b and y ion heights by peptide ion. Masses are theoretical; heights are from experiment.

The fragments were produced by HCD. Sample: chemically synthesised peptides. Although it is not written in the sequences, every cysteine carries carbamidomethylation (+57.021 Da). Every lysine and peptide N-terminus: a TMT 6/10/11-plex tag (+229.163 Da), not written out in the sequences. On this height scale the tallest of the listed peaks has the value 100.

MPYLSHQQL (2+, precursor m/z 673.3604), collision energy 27
132.102 2 y(1)
260.160 9 y(2)
361.211 22 b(1)
388.219 13 y(3)
479.755 16 b(6)^2+
525.278 10 y(4)
543.784 87 b(7)^2+
607.813 100 b(8)^2+
612.310 8 y(5)
621.327 6 b(3)
734.411 12 b(4)
821.443 26 b(5)
958.502 24 b(6)
985.510 10 y(8)
1086.560 8 b(7)

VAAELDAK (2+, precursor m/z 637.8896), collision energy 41
329.239 39 b(1)
376.276 100 y(1)
400.276 24 b(2)
447.313 73 y(2)
471.313 19 b(3)
562.340 10 y(3)
600.355 30 b(4)
675.424 9 y(4)
713.440 10 b(5)
828.466 25 b(6)
875.504 5 y(6)
899.504 4 b(7)
946.541 14 y(7)

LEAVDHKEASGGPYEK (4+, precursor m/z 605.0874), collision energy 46
343.254 17 b(1)
376.276 55 y(1)
417.920 20 b(7)^3+
447.748 11 b(6)^2+
460.934 25 b(8)^3+
472.297 31 b(2)
505.318 45 y(2)
543.334 46 b(3)
626.377 10 b(7)^2+
642.402 16 b(4)
668.382 43 y(3)
757.429 100 b(5)
765.434 7 y(4)
822.456 8 y(5)
879.477 8 y(6)
966.509 6 y(7)

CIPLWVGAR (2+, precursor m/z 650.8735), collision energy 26
175.119 35 y(1)
303.178 6 y(3)
390.201 53 b(1)
402.246 6 y(4)
503.285 71 b(2)
600.338 24 b(3)
713.422 29 b(4)
798.462 100 y(7)
899.501 24 b(5)
911.546 35 y(8)
998.569 24 b(6)
1055.591 12 b(7)
1126.628 24 b(8)

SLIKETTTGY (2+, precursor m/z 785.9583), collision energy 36
182.081 9 y(1)
239.103 9 y(2)
317.202 65 b(1)
340.150 6 y(3)
430.286 78 b(2)
441.198 2 y(4)
515.339 92 b(5)^2+
543.370 77 b(3)
565.863 96 b(6)^2+
616.387 100 b(7)^2+
666.911 73 b(8)^2+
695.421 66 b(9)^2+
900.628 11 b(4)
1028.546 47 y(7)
1029.671 13 b(5)
1130.719 9 b(6)
1141.630 26 y(8)
1254.714 22 y(9)

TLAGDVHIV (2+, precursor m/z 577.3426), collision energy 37
231.170 4 y(2)
331.218 5 b(1)
368.229 7 y(3)
444.302 6 b(2)
462.261 32 b(7)^2+
467.298 2 y(4)
515.339 6 b(3)
518.803 2 b(8)^2+
572.361 3 b(4)
687.387 100 b(5)
786.456 79 b(6)
923.515 3 b(7)

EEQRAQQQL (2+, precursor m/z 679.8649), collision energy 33
132.102 2 y(1)
260.160 13 y(2)
359.213 26 b(1)
386.711 12 b(4)^2+
388.219 9 y(3)
422.230 11 b(5)^2+
486.259 19 b(6)^2+
488.255 51 b(2)
550.288 33 b(7)^2+
614.318 100 b(8)^2+
616.314 9 b(3)
743.416 6 y(6)
772.415 6 b(4)
843.452 6 b(5)
871.474 37 y(7)
971.511 8 b(6)
1000.517 19 y(8)
1099.569 7 b(7)